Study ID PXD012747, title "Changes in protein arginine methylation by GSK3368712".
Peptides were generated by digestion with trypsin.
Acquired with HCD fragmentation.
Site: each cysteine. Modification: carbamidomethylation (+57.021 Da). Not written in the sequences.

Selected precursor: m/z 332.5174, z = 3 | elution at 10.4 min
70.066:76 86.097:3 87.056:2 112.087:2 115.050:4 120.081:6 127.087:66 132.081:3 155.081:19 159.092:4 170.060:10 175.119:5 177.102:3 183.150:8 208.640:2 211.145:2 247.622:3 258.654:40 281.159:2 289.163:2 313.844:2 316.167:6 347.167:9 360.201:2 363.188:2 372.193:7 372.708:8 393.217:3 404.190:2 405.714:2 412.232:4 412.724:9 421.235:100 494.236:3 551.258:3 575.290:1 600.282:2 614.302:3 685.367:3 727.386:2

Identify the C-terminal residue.
R = arginine.

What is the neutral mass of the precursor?
Evaluating 3 × (m/z − 1.00728) gives 994.530 Da.

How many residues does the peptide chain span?
10 residues.

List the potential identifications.
1. GPPLDGR[+14.0157]GGR - almost certain, 99%

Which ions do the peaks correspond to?
- 70.066: immonium P
- 86.097: immonium L/I
- 87.056: int GG-CO
- 112.087: immonium R-NH3
- 115.050: int GG
- 127.087: a2
- 155.081: b2
- 175.119: y1
- 183.150: int PL-CO
- 211.145: int PL
- 258.654: y5(2+)
- 281.159: y8(3+)
- 289.163: y3
- 316.167: y6(2+)
- 372.708: y7(2+)
- 412.232: y8-H2O(2+)
- 412.724: y8-NH3(2+)
- 421.235: y8(2+)
- 614.302: y6-NH3
- 727.386: y7-NH3